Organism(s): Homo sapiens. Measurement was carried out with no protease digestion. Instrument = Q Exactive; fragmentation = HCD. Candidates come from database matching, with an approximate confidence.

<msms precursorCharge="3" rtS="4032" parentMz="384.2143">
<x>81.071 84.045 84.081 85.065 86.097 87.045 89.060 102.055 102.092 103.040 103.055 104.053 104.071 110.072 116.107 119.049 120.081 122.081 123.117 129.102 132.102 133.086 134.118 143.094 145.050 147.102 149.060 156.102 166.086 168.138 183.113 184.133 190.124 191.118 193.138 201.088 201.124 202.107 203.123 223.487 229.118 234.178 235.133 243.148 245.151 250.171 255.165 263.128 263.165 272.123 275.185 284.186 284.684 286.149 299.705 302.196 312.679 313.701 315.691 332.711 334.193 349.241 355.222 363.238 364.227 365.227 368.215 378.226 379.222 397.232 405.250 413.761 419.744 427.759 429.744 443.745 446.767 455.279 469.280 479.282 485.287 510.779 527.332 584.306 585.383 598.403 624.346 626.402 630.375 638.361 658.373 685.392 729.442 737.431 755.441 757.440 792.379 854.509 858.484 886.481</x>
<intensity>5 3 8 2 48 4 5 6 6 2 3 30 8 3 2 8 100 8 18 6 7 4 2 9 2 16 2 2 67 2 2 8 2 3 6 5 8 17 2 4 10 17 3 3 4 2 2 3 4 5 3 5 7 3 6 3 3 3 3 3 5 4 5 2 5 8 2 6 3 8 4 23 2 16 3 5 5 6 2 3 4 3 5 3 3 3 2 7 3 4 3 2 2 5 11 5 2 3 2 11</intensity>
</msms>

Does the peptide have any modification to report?
No, none to report.

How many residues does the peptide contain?
Length: 9 residues.

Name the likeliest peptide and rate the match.
REKIVEVMF, probability 99%

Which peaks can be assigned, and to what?
imm F = 120.08, y1 = 166.09, imm L/I = 86.10, imm M = 104.05, b7²⁺ = 427.76, b6 = 755.44, VE internal = 229.12, VE-CO internal = 201.12, imm K-NH3 = 84.08, b5 = 626.40, b6²⁺ = 378.23, imm E = 102.06, b4 = 527.33, b6-H2O = 737.43, imm E-H2O = 84.05, b7 = 854.51, a5 = 598.40, b5²⁺ = 313.70, b2 = 286.15, b4-H2O²⁺ = 255.17

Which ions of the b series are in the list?
b2, b4, b5, b6 and b7.

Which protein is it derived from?
Actin-related protein 2 (ACTR2, P61160), residues 120 to 128.

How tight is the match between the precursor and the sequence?
The mass error is -0.5 ppm, as the calculated m/z is 384.2145.